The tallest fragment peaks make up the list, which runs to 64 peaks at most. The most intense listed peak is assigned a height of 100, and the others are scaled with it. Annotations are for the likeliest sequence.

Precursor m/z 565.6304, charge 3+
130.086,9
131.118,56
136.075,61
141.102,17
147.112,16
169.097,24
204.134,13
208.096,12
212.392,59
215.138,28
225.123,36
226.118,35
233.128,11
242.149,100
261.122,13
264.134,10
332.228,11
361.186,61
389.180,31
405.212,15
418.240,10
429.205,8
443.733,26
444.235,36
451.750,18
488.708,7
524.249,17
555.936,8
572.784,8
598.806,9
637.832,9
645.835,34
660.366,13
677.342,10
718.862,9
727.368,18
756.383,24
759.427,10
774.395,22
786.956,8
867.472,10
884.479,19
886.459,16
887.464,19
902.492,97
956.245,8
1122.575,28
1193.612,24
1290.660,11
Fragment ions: 242.149 = b2; 902.492 = y8; 136.075 = imm. Y; 225.123 = b2-NH3; 226.118 = PAG internal; 645.835 = y12²⁺; 389.180 = QYP internal; 1122.575 = y10; 169.097 = PA internal; 1193.612 = y11; 884.479 = y8-H2O; 451.750 = y8²⁺; 727.368 = y13²⁺; 141.102 = PA-CO internal; 147.112 = y1; 405.212 = b3; 261.122 = YP internal; 332.228 = y3; 233.128 = YP-CO internal; 1290.660 = y12; 130.086 = y1-NH3
Rank 1: LQYPAGYPSEKEGKK (confidence 99%)
Molecular formula: C77H119N19O24; Mass error: +1.1 ppm; Matched intensity: 55%; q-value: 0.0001; From protein: E3 ubiquitin-protein ligase UHRF2 (Uhrf2, Q7TMI3); Position in protein: 636-650; Observed mass: 1693.869 Da

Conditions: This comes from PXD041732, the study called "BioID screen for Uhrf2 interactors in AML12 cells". Derived from Mus musculus. Sample details: strain: AML12; material: hepatocyte cell line cells; genotype: doxycycline-inducible Uhrf2-BioID; treatment: doxycycline + MG-132; dose: doxycycline 10 ug/ml, MG-132 5 uM; medium: DMEM, 10% FBS, 1% penicillin/streptomycin, 50 uM biotin; extract: streptavidin pull-down of biotinylated proteins. Enzyme used for proteolysis: trypsin. What were the spectra measured on? Q Exactive HF.